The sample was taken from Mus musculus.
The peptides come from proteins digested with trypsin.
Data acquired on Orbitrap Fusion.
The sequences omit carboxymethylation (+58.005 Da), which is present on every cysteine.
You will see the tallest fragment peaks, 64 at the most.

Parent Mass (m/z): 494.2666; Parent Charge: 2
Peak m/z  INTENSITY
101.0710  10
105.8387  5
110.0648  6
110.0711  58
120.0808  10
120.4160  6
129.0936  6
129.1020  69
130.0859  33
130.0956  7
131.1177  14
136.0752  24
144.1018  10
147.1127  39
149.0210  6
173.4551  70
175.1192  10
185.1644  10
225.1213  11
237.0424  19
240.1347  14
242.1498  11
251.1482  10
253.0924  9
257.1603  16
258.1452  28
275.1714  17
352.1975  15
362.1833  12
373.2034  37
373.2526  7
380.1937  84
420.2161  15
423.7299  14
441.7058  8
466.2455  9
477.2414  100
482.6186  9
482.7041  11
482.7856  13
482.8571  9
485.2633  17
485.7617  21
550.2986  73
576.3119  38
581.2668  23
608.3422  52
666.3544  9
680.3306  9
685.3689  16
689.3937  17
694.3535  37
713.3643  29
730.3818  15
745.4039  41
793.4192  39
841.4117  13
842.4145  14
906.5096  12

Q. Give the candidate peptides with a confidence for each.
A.
1. (fo)-LTHLGYQK	strong, 85%

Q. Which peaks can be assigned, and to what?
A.
147.1127: y1
275.1714: y2
608.3422: y5
745.4039: y6
373.2034: y6 2+
423.7299: y7 2+
380.1937: b3
550.2986: b5
713.3643: b6
841.4117: b7
129.1020: y1-H2O
130.0859: y1-NH3
257.1603: y2-H2O
258.1452: y2-NH3
225.1213: b2-H2O
362.1833: b3-H2O
352.1975: a3
685.3689: a6
485.2633: precursor-H2O 2+
251.1482: internal-HL
101.0710: Imm-Q
110.0711: Imm-H
136.0752: Imm-Y
842.4145: b7 isotope

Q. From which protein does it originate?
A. Gag-Pol polyprotein (A0A240FAT1), residues 1388 to 1395 (shared; other genes: 6).

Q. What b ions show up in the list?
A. b3, b5, b6 and b7.